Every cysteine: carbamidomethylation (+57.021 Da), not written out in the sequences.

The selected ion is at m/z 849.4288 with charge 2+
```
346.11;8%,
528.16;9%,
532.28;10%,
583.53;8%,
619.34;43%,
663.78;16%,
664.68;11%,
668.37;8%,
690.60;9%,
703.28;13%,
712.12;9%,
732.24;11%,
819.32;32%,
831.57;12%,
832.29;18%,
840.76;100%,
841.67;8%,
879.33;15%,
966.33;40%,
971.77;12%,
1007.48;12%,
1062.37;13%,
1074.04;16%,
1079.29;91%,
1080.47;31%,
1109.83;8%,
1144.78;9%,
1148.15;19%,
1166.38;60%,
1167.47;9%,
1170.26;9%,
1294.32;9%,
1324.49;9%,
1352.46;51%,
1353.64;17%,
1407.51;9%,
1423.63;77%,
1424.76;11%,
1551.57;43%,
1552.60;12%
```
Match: NQERYQFLSWAQK, high, 99%
Modified residues: none
Calculated mass: 1696.8322 Da
Share of listed intensity explained: 82%
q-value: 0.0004
Source protein: Aconitate hydratase (C8U37_101223, A0A2T5IRD3)
Location: 153-165
Precursor neutral mass: 1696.843 Da
Order taken from the database: N1-E3
What each peak is:
840.76  p-H2O²⁺
1079.29  b8
1423.63  b11
1166.38  b9
1352.46  b10
619.34  y5
1551.57  b12
966.33  b7
819.32  b6
1080.47  b8 M+1
1353.64  b10 M+1
663.78  y10²⁺
879.33  y7
1062.37  b8-NH3
1552.60  b12 M+1
1007.48  y8
732.24  y6
1424.76  b11 M+1
532.28  y4
528.16  b4
1170.26  y9
1167.47  b9 M+1
712.12  b11²⁺
1324.49  a10
583.53  b9²⁺
346.11  y3

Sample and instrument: Origin (species): Trichococcus patagoniensis. Sample details: strain: DSM 18806T; material: cells; treatment: growth at 30 °C; extract: French press lysate, in-gel tryptic digest; fraction: gel slice a. Digested with trypsin. The instrument was LTQ Orbitrap, and the fragmentation method was CID. Fragment masses are of low resolution, good to about 0.5 m/z.